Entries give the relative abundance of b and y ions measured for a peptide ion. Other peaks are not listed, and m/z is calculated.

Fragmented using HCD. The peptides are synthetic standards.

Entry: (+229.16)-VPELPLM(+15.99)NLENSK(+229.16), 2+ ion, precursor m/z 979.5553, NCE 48
329.239, 100.0 b1
376.276, 26.0 y1
426.291, 5.0 b2
463.308, 21.0 y2
555.334, 28.0 b3
577.351, 17.0 y3
668.418, 7.0 b4
706.393, 8.0 y4
765.471, 1.0 b5
819.477, 3.0 y5
933.520, 2.0 y6

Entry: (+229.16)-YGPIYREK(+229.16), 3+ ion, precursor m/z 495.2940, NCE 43
331.213, 3.0 y3++
376.276, 33.0 y1
393.234, 23.0 b1
412.745, 4.0 y4++
450.255, 100.0 b2
490.282, 7.0 b6++
505.318, 39.0 y2
517.813, 6.0 y6++
546.324, 22.0 y7++
547.308, 9.0 b3
554.803, 2.0 b7++
660.392, 28.0 b4
823.455, 5.0 b5
824.483, 3.0 y4
1034.620, 1.0 y6
1091.641, 3.0 y7

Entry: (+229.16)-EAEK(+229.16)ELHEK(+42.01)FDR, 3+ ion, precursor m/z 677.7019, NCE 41
175.119, 100.0 y1
290.146, 4.0 y2
359.213, 28.0 b1
430.250, 12.0 b2
437.214, 13.0 y3
458.779, 5.0 b4++
523.300, 39.0 b5++
559.292, 17.0 b3
579.842, 28.0 b6++
607.320, 24.0 y4
648.372, 18.0 b7++
712.893, 10.0 b8++
736.362, 12.0 y5
736.907, 4.0 y9++
797.946, 3.0 b9++
836.946, 7.0 y11++
873.421, 13.0 y6
928.993, 19.0 b11++
986.505, 9.0 y7
1045.593, 5.0 b5
1115.548, 5.0 y8

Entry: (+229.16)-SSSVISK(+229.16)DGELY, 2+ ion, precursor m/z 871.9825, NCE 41
182.081, 4.0 y1
317.202, 30.0 b1
404.234, 27.0 b2
491.266, 100.0 b3
574.358, 3.0 b7++
590.335, 98.0 b4
631.871, 33.0 b8++
660.382, 8.0 b9++
703.419, 55.0 b5
724.904, 22.0 b10++
781.445, 3.0 b11++
790.451, 23.0 b6
953.514, 8.0 y6
1040.546, 20.0 y7
1153.630, 8.0 y8
1339.731, 2.0 y10

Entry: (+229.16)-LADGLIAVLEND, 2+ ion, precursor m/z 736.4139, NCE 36
134.045, 5.0 y1
248.088, 25.0 y2
343.254, 8.0 b1
377.130, 4.0 y3
414.291, 13.0 b2
490.214, 2.0 y4
529.318, 54.0 b3
586.340, 14.0 b4
699.424, 89.0 b5
812.508, 50.0 b6
883.545, 100.0 b7
982.613, 49.0 b8
1095.698, 9.0 b9
1224.740, 4.0 b10

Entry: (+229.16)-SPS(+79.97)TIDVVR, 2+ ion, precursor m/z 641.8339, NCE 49
175.119, 100.0 y1
274.187, 12.0 y2
317.202, 48.0 b1
373.256, 60.0 y3
488.283, 6.0 y4
601.367, 3.0 y5
702.414, 3.0 y6